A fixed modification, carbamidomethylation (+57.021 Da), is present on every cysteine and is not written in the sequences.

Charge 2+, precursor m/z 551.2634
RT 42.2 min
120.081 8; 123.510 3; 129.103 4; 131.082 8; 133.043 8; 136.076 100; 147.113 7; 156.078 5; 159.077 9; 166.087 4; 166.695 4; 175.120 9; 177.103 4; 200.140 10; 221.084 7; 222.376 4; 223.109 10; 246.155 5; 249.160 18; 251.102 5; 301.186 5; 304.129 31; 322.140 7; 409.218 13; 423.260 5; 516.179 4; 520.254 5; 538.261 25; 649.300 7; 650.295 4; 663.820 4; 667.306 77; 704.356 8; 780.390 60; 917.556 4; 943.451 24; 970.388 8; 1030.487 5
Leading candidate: ASYLEEYAR
Estimated confidence: 99%
Elemental formula: C49H72N12O17 | Theoretical neutral mass: 1100.5138 Da | Error: -1.4 ppm | Intensity explained: 76% | Bonds covered: 8 of 8 | Protein: tripeptidyl-peptidase II (AO090011000235, Q2U0Z5) | Location: 238-246 | Order taken from the database: none
Matched peaks:
- a2, 131.082
- imm Y, 136.076
- b2, 159.077
- y1, 175.120
- SY-CO internal, 223.109
- y2, 246.155
- SY internal, 251.102
- b3-H2O, 304.129
- b3, 322.140
- y3, 409.218
- y4-H2O, 520.254
- y4, 538.261
- y5-H2O, 649.300
- y5, 667.306
- y6, 780.390
- y7, 943.451
- y8, 1030.487

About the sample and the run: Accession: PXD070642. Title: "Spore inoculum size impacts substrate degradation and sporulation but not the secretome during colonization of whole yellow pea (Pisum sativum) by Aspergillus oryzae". The study's record names Lathyrus oleraceus and Aspergillus oryzae RIB40. The sample: material: aqueous extract of colonized pea; time: 7 days; medium: whole yellow pea (solid-state fermentation). Digestion of the proteins employed trypsin. The peptides were measured on Orbitrap Exploris 480.